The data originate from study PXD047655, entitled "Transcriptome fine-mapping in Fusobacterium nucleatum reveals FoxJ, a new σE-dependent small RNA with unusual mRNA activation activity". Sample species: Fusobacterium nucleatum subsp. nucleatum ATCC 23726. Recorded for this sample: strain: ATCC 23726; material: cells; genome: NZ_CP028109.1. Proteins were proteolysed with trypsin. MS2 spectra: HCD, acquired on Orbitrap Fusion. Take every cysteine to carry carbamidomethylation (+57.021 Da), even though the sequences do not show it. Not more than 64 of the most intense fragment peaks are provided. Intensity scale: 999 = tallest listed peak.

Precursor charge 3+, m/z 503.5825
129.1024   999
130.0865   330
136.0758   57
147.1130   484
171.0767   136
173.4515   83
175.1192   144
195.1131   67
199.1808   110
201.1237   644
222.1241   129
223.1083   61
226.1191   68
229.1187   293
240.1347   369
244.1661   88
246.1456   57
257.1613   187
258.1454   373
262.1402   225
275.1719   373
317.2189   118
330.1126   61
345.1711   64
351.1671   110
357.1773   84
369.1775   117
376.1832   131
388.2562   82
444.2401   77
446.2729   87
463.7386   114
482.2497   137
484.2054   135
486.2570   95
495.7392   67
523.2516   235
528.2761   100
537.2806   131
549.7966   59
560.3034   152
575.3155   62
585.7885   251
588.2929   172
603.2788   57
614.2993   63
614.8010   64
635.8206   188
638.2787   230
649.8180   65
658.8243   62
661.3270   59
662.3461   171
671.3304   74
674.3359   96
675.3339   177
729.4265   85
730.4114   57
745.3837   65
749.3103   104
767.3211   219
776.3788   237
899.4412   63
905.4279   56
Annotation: 147.1130 (y1), 275.1719 (y3), 661.3270 (y6), 345.1711 (b3), 444.2401 (b4), 588.2929 (b6), 129.1024 (y1-H2O), 130.0865 (y1-NH3), 201.1237 (y2-NH3), 257.1613 (y3-H2O), 258.1454 (y3-NH3), 671.3304 (b7-CH4SO), 899.4412 (b9-CH4SO), 482.2497 (precursor-CH4SO+++)
First choice: RGMVSGM[+15.9949]IDRN[+0.9840]GAK (prob. 90%)
Modifications: oxidation on M7 and deamidation on N11 | Chemical formula: C59H105N21O21S2 | Theoretical neutral mass: 1507.7235 Da | Precursor error: +1.4 ppm | Explained intensity: 40% | From protein: Elongation factor G (fusA, Q8R602) | Position in protein: 628-641 | Protein's organism: Fusobacterium nucleatum | Observed mass: 1507.726 Da | Order not shown by the fragments: R1-M3, S5-G6, M7-I8, D9-N11, G12-A13